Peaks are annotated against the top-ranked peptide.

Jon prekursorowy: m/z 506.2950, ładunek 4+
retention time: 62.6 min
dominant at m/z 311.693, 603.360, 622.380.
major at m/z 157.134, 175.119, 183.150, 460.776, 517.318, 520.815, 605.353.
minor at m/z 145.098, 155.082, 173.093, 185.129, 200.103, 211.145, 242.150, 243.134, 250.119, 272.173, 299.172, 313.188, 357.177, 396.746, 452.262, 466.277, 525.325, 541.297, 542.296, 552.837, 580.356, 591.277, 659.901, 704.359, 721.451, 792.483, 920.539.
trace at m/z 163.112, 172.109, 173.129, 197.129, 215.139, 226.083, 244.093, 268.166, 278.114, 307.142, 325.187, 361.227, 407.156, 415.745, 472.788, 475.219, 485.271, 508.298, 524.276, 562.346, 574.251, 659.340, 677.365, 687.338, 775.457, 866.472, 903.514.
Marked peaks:
- y11(2+), 603.360
- y5, 622.380
- y5(2+), 311.693
- y5-17, 605.353
- a2, 157.134
- y8(2+), 460.776
- y1, 175.119
- y9(2+), 517.318
- internal TA-28, 145.098
- y10(2+), 552.837
- internal LQ, 242.150
- internal ALQ, 313.188
- b2, 185.129
- y8-17(2+), 452.262
- y7(2+), 396.746
- y2, 272.173
- y7, 792.483
- y6, 721.451
- b6, 704.359
- internal NY-28, 250.119
- internal LE, 243.134
- internal LEN, 357.177
- internal QAV, 299.172
- internal TA, 173.093
- y12(2+), 659.901
- y4, 525.325
- internal TA-18, 155.082
- internal QA, 200.103
- y8, 920.539
- b5, 541.297
- internal AVP, 268.166
- internal QA-28, 172.109
- internal EN-18, 226.083
- internal IT, 215.139
- internal NY, 278.114
- y4-17, 508.298
- internal EN, 244.093
- y6(2+), 361.227
- b5-17, 524.276
- y8-17, 903.514
- internal VP, 197.129
- y7-17, 775.457
- b6-17, 687.338
- internal ENY, 407.156
Best candidate: LALENYITALQAVPPRPR, probability 99%
Mods: none
Theoretical neutral mass: 2021.1422 Da
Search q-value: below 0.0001
Observed mass: 2021.151 Da
Order not shown by the fragments: L1-A2, L3-N5, P15-R16

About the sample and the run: The material is from Homo sapiens. The sample: strain: MDA-MB-231; material: conditioned medium (secretome); health: breast cancer; time: 48 h conditioning. The proteins had been digested by trypsin. MS instrument: Q Exactive HF.